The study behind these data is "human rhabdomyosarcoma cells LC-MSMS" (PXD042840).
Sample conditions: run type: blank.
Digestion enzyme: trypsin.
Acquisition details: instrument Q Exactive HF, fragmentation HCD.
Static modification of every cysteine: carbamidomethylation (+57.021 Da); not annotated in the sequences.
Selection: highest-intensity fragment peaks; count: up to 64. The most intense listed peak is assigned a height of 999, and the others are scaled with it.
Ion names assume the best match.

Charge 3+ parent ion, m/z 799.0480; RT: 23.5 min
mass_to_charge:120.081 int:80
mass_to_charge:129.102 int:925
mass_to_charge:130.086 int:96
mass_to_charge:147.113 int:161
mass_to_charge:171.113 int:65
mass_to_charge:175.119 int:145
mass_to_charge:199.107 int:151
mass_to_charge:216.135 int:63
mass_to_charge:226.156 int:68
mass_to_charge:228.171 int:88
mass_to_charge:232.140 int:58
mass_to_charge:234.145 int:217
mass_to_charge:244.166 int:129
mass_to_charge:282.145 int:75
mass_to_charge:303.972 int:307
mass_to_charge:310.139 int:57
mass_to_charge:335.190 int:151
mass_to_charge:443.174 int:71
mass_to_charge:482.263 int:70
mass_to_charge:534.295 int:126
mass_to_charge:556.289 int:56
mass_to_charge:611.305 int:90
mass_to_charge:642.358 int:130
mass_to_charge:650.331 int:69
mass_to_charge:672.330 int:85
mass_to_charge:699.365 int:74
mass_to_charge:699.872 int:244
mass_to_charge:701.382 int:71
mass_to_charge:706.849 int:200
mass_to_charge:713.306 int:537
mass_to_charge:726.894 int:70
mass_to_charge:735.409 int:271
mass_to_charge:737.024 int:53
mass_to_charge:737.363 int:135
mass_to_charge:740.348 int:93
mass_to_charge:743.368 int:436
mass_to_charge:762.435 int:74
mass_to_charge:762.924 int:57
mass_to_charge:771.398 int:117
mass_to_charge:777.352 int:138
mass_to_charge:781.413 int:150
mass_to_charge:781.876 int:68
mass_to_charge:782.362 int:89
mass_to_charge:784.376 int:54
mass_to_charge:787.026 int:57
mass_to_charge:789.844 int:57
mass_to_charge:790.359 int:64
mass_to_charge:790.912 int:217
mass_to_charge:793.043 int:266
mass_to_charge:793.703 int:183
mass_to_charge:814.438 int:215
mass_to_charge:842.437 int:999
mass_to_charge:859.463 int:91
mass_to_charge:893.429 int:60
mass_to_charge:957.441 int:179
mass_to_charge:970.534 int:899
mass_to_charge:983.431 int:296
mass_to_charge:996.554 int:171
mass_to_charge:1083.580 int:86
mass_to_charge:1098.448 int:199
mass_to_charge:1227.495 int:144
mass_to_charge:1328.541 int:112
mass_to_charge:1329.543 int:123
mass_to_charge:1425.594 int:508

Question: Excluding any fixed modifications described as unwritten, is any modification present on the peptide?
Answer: The answer is yes: deamidation on N13.

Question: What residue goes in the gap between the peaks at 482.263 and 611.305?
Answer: The two peaks differ by 129.042; this matches glutamate (E), residue mass 129.043.

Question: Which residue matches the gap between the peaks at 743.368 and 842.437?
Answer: Delta = 99.069; match: valine (V) (residue mass 99.068).

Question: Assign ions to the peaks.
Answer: 120.081 imm(F), 129.102 y1-H2O, 130.086 y1-NH3, 147.113 y1, 171.113 internal-VA, 199.107 internal-PT, 216.135 y2-H2O, 226.156 internal-KP, 228.171 internal-VK, 234.145 y2, 335.190 y3, 443.174 internal-PTEN[+0.9840], 482.263 y4, 534.295 b10++, 611.305 y5, 672.330 b6, 706.849 b13++, 713.306 y12++, 737.024 y19+++, 737.363 y19+++ isotope, 740.348 y6, 743.368 b7, 777.352 y13++, 793.043 parent-H2O+++, 814.438 a8, 842.437 b8, 957.441 b17++, 970.534 b9, 983.431 y8, 1098.448 y9, 1227.495 y10, 1328.541 y11, 1329.543 y11 isotope, 1425.594 y12

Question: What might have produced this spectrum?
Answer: ADRETVAVKPTEN[+0.9840]NEEEFTSK
Estimated probability: 0.98